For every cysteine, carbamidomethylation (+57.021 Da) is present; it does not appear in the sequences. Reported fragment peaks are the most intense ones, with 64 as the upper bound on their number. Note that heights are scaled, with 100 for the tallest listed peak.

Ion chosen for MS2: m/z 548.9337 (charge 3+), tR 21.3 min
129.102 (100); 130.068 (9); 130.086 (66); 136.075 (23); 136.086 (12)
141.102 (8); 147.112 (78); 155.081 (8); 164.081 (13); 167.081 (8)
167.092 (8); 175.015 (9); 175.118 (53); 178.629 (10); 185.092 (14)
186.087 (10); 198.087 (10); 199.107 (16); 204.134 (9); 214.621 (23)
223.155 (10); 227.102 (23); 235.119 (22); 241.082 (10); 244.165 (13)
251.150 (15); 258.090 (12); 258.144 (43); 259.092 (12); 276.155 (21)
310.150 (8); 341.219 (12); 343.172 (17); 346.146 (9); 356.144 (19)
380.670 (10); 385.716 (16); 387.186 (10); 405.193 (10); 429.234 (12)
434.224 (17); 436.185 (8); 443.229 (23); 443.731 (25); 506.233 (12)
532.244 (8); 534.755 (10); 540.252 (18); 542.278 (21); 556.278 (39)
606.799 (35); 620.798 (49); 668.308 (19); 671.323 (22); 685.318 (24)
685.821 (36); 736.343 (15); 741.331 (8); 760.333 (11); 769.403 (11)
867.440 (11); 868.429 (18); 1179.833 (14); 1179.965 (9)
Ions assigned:
ion	m/z
y1 +K	147.11
y2 +E	276.16
y3 +E	405.19
y6 +PEE	760.33
y6 2+	380.67
b3 2+ +RRD	214.62
b5 2+ +EQ	343.17
b7 2+ +LS	443.23
b9 2+ +PE	556.28
b10 2+ +E	620.80
b11 2+ +E	685.32
y1-H2O	129.10
y1-NH3	130.09
y2-H2O	258.14
y2-NH3 2+	130.07
y3-H2O	387.19
b4-NH3	540.25
b5-NH3	668.31
b7-H2O	867.44
b7-NH3	868.43
b7-H2O 2+	434.22
b12-NH3 2+	741.33
int(SP-H2O)	167.08
int(SP)	185.09
int(PE-CO)	199.11
int(PE)	227.10
int(EE-H2O)	241.08
int(EE)	259.09
int(PEE)	356.14
b7 2+ isotope	443.73
b11 2+ isotope	685.82
Candidate: RRDEQLSPEEEEK, almost certain
Mods: none | Molecular formula: C66H109N21O28 | Precursor mass error: +2.5 ppm | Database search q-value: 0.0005 | Protein: Fos-related antigen 2 (FOSL2, P15408) | Neutral mass: 1643.779 Da | Order taken from the database: R1-D3, E4-Q5, L6-S7, P8-E9

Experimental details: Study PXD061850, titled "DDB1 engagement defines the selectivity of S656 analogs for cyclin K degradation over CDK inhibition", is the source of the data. The specimen is from Homo sapiens. Proteins were proteolysed with trypsin. Fragmentation was carried out by HCD, with Q Exactive HF as the instrument.